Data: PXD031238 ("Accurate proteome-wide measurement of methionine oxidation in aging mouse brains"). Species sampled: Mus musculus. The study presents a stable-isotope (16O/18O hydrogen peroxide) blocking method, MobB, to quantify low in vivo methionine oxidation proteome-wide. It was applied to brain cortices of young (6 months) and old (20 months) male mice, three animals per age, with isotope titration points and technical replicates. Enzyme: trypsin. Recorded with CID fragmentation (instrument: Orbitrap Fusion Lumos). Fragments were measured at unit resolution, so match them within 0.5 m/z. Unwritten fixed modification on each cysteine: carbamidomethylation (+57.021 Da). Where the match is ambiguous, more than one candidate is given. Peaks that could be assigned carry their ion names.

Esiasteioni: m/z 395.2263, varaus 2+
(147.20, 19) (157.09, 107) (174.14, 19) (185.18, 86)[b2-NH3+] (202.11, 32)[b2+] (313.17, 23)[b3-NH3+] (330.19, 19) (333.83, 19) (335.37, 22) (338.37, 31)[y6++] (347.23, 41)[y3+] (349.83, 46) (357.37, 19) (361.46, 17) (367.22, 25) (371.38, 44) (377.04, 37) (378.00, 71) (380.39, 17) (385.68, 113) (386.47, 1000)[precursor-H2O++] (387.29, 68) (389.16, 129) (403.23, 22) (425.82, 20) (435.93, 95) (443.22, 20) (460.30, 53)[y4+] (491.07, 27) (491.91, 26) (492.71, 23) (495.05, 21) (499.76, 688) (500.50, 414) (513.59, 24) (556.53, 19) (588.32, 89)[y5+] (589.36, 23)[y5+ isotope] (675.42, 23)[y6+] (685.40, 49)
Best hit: NSQLSLK (very high, 98%)
Calculated monoisotopic mass: 788.4392 Da
Precursor error: -1.5 ppm
Intensity explained: 38%
Bonds covered: 4 of 6
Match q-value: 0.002
Neutral mass: 788.438 Da